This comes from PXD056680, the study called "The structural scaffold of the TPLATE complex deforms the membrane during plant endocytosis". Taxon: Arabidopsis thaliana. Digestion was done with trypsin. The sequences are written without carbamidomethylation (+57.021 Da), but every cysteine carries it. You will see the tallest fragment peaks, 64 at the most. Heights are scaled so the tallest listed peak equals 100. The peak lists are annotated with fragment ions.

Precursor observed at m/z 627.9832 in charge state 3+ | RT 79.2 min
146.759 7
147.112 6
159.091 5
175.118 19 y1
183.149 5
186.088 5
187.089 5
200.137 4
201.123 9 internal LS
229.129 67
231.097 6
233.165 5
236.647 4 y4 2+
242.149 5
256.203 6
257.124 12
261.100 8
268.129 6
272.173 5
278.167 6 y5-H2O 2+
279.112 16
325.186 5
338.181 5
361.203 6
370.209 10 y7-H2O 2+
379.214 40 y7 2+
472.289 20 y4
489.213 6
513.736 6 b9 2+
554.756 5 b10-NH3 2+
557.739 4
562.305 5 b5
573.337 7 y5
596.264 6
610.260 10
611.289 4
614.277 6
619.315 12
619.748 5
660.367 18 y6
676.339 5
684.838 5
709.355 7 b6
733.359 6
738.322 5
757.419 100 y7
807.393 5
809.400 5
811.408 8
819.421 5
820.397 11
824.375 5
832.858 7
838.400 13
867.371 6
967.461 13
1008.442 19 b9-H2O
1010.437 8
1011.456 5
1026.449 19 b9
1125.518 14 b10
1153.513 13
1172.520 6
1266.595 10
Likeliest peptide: KSQFAFDDSVPSTPLSR
Confidence in the match: 99%
Modified residues: none; Formula: C83H128N22O28; Precursor error: +0.5 ppm; Cleavages seen: 8 of 16; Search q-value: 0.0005; Precursor neutral mass: 1880.928 Da; Stretches of unproven order: K1-A5, D7-S9, P14-S16